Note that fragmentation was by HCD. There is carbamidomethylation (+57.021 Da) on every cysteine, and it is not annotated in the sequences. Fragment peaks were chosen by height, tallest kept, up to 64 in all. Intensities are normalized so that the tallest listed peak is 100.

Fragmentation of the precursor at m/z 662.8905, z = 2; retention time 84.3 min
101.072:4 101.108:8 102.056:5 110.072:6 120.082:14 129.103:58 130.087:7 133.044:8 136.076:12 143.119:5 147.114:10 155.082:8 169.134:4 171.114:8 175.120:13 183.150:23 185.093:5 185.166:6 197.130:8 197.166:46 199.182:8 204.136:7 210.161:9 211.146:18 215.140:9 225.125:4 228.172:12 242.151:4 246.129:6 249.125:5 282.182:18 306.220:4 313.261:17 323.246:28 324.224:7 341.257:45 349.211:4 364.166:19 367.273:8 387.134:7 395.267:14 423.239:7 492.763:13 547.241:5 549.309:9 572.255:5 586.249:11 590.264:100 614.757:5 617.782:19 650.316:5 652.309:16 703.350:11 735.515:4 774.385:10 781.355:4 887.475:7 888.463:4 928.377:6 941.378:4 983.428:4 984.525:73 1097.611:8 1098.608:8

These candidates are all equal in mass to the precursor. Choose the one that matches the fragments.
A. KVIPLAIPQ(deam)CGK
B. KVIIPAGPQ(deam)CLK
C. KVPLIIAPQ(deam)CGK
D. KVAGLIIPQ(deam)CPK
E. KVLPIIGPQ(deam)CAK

Chosen: A (KVIPLAIPQ(deam)CGK). Matches (b and y ions) = 14 for A, 9 for B, 10 for C, 4 for D and 9 for E.

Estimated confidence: 0.99
Explained peaks: 101.108 is a1 | 129.103 is y1-18 | 130.087 is y1-17 | 133.044 is Imm-C(cam) | 147.114 is y1 | 204.136 is y2 | 210.161 is b2-18 | 211.146 is b2-17 | 228.172 is b2 | 282.182 is int. PLA | 313.261 is a3 | 323.246 is b3-18 | 341.257 is b3 | 364.166 is y3 | 387.134 is int. PQ(deam)C | 395.267 is int. IPLA | 492.763 is y9^2+ | 549.309 is y10^2+ | 590.264 is y5 | 703.350 is y6 | 735.515 is b7 | 774.385 is y7 | 887.475 is y8 | 984.525 is y9 | 1097.611 is y10 | 1098.608 is y10 13C